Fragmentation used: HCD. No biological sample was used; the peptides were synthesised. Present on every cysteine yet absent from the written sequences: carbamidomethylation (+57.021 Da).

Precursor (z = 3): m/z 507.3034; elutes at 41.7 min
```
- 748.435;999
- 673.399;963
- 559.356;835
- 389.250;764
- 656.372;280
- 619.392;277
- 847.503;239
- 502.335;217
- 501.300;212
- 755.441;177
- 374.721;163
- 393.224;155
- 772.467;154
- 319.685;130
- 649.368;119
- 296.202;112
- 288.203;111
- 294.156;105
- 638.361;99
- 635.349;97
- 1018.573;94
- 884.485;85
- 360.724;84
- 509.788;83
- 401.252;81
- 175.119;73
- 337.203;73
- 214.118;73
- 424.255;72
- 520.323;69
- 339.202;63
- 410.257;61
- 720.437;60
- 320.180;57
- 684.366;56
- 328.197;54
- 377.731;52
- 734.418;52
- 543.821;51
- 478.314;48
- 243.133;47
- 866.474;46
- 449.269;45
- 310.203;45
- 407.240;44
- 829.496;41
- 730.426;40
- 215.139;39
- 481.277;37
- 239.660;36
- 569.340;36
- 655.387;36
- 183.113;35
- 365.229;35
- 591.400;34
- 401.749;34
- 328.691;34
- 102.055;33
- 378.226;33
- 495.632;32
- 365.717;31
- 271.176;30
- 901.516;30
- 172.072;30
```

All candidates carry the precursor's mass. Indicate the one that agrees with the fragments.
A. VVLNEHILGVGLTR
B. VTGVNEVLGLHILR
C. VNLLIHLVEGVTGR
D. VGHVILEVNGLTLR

(D)
Matched b and y ions by option: 3 for A, 3 for B, 3 for C and 20 for D.

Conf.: very strong, 99%
Identified fragments:
102.055	Imm-E
172.072	internal NG
175.119	y1
214.118	internal VN
215.139	internal LT
243.133	internal LE
271.176	y2-NH3
288.203	y2
294.156	b3
310.203	b6^2
328.197	y6-H2O^2
328.691	y6-NH3^2
337.203	y6^2
365.229	a4
365.717	b7-H2O^2
374.721	b7^2
377.731	y7-H2O^2
378.226	y7-NH3^2
389.250	y3
393.224	b4
407.240	internal GHVI
424.255	b8^2
481.277	b9^2
501.300	precursor-H2O^3
502.335	y4
509.788	b10^2
559.356	y5
591.400	a6
619.392	b6
655.387	y6-H2O
656.372	y6-NH3
673.399	y6
720.437	a7
730.426	b7-H2O
748.435	b7
755.441	y7-NH3
772.467	y7
829.496	b8-H2O
847.503	b8
884.485	y8-NH3
901.516	y8
1018.573	b10